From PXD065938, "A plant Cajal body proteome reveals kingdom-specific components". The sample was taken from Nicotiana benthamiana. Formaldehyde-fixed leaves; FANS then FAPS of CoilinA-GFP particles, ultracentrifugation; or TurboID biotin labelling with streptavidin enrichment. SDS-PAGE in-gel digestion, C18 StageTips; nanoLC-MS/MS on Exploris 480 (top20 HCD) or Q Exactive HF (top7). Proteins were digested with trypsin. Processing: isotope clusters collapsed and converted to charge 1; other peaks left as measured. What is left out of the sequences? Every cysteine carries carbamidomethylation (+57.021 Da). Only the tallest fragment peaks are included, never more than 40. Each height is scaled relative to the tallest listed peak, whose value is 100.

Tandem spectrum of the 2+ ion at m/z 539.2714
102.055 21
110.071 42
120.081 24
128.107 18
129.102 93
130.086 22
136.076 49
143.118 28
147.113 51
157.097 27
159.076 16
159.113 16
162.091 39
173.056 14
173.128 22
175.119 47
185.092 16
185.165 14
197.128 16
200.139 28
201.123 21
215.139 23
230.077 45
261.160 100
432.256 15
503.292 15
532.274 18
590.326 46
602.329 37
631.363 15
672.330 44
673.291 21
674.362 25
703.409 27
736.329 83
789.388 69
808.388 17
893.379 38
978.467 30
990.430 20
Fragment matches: 147.113 -> y1; 674.362 -> y6; 789.388 -> y7; 129.102 -> y1-H2O; 130.086 -> y1-NH3; 261.160 -> a2; 110.071 -> imm H; 136.076 -> imm Y
Candidates:
  [Delta:H(2)C(2)]-VYDGVYAHK 30%
  none of these 70%